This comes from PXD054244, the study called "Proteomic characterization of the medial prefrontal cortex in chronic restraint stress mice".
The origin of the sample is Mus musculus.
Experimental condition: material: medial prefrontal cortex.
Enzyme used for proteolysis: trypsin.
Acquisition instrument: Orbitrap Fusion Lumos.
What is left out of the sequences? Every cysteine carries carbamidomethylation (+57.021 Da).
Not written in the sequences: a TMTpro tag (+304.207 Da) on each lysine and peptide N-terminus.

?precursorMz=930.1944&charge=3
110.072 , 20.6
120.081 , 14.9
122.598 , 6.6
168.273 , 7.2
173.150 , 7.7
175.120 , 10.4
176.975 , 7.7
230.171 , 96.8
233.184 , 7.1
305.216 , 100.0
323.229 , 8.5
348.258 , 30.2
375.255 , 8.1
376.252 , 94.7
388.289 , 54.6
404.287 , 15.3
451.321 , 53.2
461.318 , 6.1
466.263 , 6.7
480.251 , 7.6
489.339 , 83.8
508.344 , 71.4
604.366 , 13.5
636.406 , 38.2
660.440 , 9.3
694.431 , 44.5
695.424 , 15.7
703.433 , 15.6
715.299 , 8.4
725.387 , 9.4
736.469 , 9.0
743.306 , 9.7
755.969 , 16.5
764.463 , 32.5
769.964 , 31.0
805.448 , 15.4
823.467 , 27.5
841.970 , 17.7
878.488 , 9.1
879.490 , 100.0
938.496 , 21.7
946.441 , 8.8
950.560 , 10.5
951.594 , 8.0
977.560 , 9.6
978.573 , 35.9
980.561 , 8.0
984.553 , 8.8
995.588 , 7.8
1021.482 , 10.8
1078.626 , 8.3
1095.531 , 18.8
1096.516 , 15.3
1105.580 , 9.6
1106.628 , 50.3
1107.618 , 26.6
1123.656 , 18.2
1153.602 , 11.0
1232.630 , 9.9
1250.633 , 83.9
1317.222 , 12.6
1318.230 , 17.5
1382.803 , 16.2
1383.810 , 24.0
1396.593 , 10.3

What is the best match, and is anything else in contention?
ALFQDVQKPSQDEWGK (99%)

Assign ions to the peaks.
305.216 (intact tag); 879.490 (b(5)); 376.252 (b(1)); 1250.633 (y(8)); 489.339 (b(2)); 508.344 (y(2)); 451.321 (y(1)); 1106.628 (b(7)); 694.431 (y(3)); 636.406 (b(3)); 978.573 (b(6)); 764.463 (b(4)); 769.964 (b(8)(2+)); 348.258 (a(1)); 823.467 (y(4)); 938.496 (y(5)); 841.970 (y(9)(2+)); 805.448 (y(4)-18); 120.081 (F immonium); 1153.602 (y(7)); 1232.630 (y(8)-18); 743.306 (internal-PSQDEW); 660.440 (internal-VQK); 736.469 (a(4)); 1078.626 (a(7))

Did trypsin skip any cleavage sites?
Missed sites: 0.

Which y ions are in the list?
y1, y2, y3, y4, y5, y7, y8 and y9.

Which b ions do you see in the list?
b1, b2, b3, b4, b5, b6, b7 and b8.